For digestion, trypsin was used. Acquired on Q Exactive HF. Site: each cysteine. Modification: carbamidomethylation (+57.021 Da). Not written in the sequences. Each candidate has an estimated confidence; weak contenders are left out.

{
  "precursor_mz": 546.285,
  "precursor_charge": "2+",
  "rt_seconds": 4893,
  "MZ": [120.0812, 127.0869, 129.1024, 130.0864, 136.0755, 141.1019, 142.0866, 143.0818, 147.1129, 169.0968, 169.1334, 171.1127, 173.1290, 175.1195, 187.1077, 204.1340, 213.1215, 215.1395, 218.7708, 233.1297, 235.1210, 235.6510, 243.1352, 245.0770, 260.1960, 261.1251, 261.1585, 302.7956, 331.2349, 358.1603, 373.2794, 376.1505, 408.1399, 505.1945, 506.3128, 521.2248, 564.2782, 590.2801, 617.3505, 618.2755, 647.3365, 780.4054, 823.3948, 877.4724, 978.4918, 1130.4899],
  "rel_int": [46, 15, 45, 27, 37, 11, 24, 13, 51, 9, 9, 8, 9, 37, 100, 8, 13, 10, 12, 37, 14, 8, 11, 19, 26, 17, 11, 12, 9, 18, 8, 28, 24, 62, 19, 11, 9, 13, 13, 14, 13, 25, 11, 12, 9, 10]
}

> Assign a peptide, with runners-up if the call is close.
- DVPYDEIIK | 99%

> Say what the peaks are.
129.1024: y1-H2O+ | 130.0864: y1-NH3+ | 136.0755: Imm-Y | 147.1129: y1+ | 187.1077: a2+ | 260.1960: y2+ | 358.1603: internal DEI | 373.2794: y3+ | 376.1505: internal PYD | 408.1399: internal YDE | 505.1945: internal PYDE | 521.2248: internal YDEI | 617.3505: y5+ | 618.2755: internal PYDEI | 780.4054: y6+ | 877.4724: y7+

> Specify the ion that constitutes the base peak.
That's a2+ at m/z 187.1077, in other words the first 2 residues (DV), charge 1+, minus CO.

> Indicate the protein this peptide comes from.
Tol-Pal system protein TolR (tolR, B4ESS2, Proteus mirabilis), residues 113 to 121.

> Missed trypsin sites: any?
None present.